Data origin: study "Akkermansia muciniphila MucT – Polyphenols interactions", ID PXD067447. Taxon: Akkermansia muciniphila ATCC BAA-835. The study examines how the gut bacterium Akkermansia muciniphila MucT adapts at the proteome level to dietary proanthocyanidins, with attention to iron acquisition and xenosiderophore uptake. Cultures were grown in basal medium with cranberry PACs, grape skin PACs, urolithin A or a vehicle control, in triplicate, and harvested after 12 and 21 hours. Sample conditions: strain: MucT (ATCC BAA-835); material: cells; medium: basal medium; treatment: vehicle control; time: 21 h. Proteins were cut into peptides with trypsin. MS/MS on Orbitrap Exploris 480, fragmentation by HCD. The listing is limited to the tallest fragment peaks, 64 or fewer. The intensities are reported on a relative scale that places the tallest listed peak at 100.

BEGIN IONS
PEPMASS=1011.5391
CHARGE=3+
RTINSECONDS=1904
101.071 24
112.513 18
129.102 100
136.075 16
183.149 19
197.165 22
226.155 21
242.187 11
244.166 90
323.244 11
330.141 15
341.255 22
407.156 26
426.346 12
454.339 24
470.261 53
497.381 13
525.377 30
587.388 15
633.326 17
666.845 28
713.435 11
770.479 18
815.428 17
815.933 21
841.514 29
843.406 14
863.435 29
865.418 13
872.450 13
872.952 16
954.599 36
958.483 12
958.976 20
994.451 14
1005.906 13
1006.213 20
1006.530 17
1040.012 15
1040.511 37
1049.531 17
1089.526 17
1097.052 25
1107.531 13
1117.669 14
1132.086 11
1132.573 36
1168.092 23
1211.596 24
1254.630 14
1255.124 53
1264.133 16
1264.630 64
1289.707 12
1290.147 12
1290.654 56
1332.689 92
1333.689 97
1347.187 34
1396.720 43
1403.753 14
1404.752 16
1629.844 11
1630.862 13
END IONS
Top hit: KIVLASSAAIYGDNPTVPKLETMYPEPK
Match confidence: 99%
Chemical formula: C138H222N32O42S | Theoretical neutral mass: 3031.5940 Da | Error: +0.5 ppm | Intensity explained: 61% | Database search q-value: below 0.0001 | Protein: NAD-dependent epimerase/dehydratase (Amuc_0029, B2UL87) | Residues: 110-137 | Protein's organism: Akkermansia muciniphila | Order taken from the database: K1-I2, S6-A8, G12-D13, P15-V17, P18-K19, T22-M23, P25-E26, P27-K28
Fragment assignments:
129.102 y1-H2O
136.075 Imm-Y
226.155 y2-H2O
242.187 b2
244.166 y2
323.244 b3-H2O
341.255 b3
426.346 a4
454.339 b4
470.261 y4
497.381 a5
525.377 b5
633.326 y5
666.845 y11 2+
770.479 b8
815.428 y14 2+
815.933 y14 2+ iso1
841.514 b9
863.435 y15-H2O 2+
865.418 y7
872.450 y15 2+
872.952 y15 2+ iso1
954.599 b10
958.483 y17 2+
958.976 y17 2+ iso1
994.451 y8
1040.012 y18 2+
1089.526 y9-H2O
1107.531 y9
1117.669 b11
1132.086 y20 2+
1254.630 y23 2+
1289.707 b13
1290.147 y24 2+
1332.689 y11
1333.689 y11 iso1
1403.753 b14
1404.752 b14 iso1
1629.844 y14